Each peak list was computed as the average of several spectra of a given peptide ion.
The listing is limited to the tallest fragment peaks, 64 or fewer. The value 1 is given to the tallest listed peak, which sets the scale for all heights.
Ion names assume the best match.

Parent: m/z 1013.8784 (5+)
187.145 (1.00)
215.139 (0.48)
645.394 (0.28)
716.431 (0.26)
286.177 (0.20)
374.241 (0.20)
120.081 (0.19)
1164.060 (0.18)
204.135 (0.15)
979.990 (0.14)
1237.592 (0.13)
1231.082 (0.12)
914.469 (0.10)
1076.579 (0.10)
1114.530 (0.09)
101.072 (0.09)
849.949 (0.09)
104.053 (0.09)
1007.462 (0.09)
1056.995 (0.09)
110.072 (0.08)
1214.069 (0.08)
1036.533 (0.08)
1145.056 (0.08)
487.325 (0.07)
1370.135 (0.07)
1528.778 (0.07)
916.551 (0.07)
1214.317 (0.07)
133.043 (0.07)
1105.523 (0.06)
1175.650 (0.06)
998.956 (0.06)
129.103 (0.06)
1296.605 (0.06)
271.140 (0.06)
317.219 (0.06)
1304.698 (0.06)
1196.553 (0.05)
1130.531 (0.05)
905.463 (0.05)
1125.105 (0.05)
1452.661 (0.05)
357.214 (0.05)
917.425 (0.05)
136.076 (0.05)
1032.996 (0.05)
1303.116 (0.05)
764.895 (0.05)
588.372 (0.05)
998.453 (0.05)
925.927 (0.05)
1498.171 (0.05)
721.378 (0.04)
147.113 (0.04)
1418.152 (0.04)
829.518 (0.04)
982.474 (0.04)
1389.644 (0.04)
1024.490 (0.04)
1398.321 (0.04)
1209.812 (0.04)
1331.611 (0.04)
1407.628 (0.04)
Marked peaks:
101.072 immonium Q
104.053 immonium M
110.072 immonium H
120.081 immonium F
129.103 y1-H2O
133.043 immonium C(cam)
136.076 immonium Y
147.113 y1
187.145 a2
204.135 y2
215.139 b2
271.140 int AAQ
286.177 b3
317.219 y3
357.214 b4
374.241 y4
487.325 y5
588.372 y6
645.394 y7
716.431 y8
721.378 y14++
764.895 y15++
829.518 y9
849.949 y17++
905.463 y18-H2O++
914.469 y18++
916.551 y10
979.990 y19++
982.474 b17++
1024.490 b18-NH3++
1032.996 b18++
1036.533 y20++
1076.579 y11
1105.523 b19-H2O++
1114.530 b19++
1145.056 y22++
1164.060 b20++
1175.650 y12
1231.082 y24++
1237.592 b21++
1296.605 y25++
1303.116 b22++
1304.698 y13
1370.135 y26++
1528.778 y15
Possible identities:
#1 TLAAQFNQPDHEIVDHFTYVFMGDGC(+57.02)LMEGISHEVC(+57.02)SLAGTLGLGK	secure, 99%
Calculated monoisotopic mass: 5064.3555 Da | Intensity explained: 84% | Bonds covered: 29 of 45 | Protein: Transketolase 2 (tktB, P33570) | Position in protein: 131-176 | Species: Escherichia coli

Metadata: The specimen is from Escherichia coli. Fragmentation | HCD.